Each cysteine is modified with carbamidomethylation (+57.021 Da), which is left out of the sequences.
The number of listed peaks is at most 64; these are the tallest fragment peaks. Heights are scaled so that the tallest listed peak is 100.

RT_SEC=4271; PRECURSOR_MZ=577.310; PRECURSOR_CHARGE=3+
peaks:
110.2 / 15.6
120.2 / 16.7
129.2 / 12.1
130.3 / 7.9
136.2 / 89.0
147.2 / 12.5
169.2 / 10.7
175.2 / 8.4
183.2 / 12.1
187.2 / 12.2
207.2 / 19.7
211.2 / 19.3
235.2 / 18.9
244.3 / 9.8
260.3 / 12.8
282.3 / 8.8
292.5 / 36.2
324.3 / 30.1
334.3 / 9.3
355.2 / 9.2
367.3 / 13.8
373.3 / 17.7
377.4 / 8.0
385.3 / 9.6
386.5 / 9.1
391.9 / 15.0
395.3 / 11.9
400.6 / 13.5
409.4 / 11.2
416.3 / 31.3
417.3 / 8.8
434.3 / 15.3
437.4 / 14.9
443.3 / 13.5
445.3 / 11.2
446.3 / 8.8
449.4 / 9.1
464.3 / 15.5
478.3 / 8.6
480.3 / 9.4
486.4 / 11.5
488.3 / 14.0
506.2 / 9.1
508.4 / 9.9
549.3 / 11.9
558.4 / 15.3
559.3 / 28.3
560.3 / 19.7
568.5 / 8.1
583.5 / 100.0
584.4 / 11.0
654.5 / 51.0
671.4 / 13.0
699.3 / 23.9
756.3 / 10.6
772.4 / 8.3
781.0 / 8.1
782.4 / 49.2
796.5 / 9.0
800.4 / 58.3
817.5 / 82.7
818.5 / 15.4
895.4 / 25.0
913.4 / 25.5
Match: YDHPGETIYAPLLLK, 0.99
Mods: none
Intensity explained: 57%
Backbone bonds with an ion: 10 of 14
Precursor neutral mass: 1728.908 Da
Ions assigned:
* 583.5 = y5
* 136.2 = imm(Y)
* 817.5 = y7
* 800.4 = b7
* 654.5 = y6
* 782.4 = b7-H2O
* 292.5 = y5²⁺
* 416.3 = b3
* 913.4 = b8
* 895.4 = b8-H2O
* 699.3 = b6
* 373.3 = y3
* 110.2 = imm(H)
* 818.5 = y7 iso1
* 391.9 = b7-H2O²⁺
* 260.3 = y2
* 147.2 = y1
* 187.2 = y3²⁺
* 486.4 = y4
* 409.4 = y7²⁺
* 584.4 = y5 iso1
* 417.3 = b3 iso1

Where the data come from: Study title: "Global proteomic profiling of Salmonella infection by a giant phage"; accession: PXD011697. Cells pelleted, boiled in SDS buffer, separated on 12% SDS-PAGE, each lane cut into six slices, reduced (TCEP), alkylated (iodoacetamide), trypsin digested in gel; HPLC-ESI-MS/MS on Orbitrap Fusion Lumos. Recorded for this sample: organism: Salmonella enterica serovar Typhimurium; material: cells; medium: M9CA medium with glucose. Peptides were generated by digestion with trypsin. The data come from Orbitrap Fusion Lumos. Fragment tolerance: 0.5 m/z.